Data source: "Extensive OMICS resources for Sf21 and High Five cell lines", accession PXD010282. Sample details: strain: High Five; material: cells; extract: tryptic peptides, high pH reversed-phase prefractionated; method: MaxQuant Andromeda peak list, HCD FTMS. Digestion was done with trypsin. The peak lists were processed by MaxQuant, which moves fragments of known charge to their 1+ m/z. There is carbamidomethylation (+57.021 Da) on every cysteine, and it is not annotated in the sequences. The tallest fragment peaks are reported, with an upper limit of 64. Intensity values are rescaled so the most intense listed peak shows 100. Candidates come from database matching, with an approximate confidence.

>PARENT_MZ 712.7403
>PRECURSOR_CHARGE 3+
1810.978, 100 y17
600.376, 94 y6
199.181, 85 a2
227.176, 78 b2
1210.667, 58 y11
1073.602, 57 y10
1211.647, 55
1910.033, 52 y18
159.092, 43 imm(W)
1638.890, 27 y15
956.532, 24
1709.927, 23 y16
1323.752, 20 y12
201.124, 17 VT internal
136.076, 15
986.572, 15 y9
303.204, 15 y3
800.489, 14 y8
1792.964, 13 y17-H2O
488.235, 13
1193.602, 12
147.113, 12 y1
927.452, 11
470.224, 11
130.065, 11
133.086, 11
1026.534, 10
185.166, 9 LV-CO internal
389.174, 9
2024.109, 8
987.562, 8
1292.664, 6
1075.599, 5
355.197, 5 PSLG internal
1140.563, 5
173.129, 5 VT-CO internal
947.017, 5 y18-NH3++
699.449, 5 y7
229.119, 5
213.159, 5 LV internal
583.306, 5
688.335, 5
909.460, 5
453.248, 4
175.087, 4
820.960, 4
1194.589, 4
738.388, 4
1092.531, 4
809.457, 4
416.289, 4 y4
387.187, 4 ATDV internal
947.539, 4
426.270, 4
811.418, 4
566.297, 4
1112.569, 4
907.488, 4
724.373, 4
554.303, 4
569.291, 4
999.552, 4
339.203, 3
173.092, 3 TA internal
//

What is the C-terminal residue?
Lysine, symbol K.

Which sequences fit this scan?
ILVTATDVIHSWTVPSLGVK
ID confidence: almost certain, 99%

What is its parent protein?
Cytochrome c oxidase subunit 2 (COII, E7EEQ5, Trichoplusia ni), residues 157 to 176 (shared; other genes: 1).

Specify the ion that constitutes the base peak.
m/z 1810.978 = y17; the last 17 residues (TATDVIHSWTVPSLGVK), charge 1+.

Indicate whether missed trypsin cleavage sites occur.
Zero.